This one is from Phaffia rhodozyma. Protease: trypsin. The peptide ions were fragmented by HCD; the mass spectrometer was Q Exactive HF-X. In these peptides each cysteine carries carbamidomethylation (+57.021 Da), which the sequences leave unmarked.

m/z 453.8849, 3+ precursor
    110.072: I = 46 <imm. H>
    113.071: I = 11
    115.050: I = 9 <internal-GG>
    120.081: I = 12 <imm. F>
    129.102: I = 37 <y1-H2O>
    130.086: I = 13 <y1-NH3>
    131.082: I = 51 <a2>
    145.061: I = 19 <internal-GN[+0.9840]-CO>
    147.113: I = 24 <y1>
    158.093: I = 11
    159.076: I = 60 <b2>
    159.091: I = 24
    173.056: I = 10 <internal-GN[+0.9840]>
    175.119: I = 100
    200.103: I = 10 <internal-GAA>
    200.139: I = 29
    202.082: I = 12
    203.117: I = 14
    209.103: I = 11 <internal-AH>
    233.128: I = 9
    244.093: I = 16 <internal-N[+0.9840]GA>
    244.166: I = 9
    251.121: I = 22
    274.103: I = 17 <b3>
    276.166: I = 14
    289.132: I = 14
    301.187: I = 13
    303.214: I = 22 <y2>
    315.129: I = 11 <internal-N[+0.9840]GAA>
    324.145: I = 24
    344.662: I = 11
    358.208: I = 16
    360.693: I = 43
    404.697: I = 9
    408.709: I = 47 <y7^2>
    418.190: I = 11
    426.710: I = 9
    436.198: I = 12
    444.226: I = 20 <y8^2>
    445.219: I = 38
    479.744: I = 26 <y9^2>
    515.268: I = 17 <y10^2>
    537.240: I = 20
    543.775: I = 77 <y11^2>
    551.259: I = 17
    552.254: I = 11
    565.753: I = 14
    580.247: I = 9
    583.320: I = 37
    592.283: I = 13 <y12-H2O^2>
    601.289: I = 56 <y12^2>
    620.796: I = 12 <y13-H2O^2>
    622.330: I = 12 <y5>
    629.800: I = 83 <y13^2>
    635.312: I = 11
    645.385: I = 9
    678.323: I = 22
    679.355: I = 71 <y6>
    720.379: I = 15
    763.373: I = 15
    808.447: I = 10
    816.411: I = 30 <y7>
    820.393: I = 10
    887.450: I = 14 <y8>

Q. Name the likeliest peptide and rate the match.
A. TGN[+0.9840]GAAAHGGFDRK
Match confidence: high

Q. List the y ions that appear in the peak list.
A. y1, y2, y5, y6, y7, y8, y9, y10, y11, y12 and y13.

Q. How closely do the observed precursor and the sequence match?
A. Computed m/z 453.8849, giving +0.1 ppm error.

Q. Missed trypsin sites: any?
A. After R13; 1 in total.

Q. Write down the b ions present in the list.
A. b2 and b3.